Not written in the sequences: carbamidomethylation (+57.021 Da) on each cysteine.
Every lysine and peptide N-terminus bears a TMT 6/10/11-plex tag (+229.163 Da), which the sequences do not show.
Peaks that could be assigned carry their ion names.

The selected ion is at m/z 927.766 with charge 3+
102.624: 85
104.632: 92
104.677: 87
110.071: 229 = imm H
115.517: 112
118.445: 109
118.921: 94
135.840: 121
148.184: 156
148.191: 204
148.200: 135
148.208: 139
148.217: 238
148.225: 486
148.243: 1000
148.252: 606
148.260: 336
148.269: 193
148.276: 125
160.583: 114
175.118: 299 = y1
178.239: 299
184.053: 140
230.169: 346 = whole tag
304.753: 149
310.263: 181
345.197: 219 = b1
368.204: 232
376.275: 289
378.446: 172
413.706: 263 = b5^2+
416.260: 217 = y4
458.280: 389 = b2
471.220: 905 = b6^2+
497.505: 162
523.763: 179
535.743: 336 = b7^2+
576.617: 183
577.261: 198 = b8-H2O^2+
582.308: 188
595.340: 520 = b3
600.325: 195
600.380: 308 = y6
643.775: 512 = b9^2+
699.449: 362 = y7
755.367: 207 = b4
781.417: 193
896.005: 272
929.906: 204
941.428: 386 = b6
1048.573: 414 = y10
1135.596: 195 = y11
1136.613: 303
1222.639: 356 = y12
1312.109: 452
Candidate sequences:
#1 DLHCADETDSGESSSFDVAIIAGR, 0.99
Matched intensity: 45%
Protein match: BCL2 like 15 (AP4B1, A0ABI8ACW2)
Protein's organism: Felis catus
Neutral mass: 2780.276 Da
Residues whose order the peaks leave open: T8-D9, S10-E12, S15-D17, A19-I20, I21-G23

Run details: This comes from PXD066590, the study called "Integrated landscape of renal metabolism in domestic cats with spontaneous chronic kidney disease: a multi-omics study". Sample organism: Felis catus. The study profiles metabolic reprogramming in the kidneys of domestic cats with spontaneous chronic kidney disease, comparing healthy controls, early-stage (IRIS 1/2) and late-stage (IRIS 3/4) CKD. Renal cortex and medulla proteomes were measured with TMT 6-plex multiplexing, with pooled reference channels in every set, alongside serum metabolomics and tissue RNA-seq. Recorded for this sample: material: kidney cortex. The proteins underwent trypsin digestion. Acquisition instrument: Orbitrap Fusion Lumos.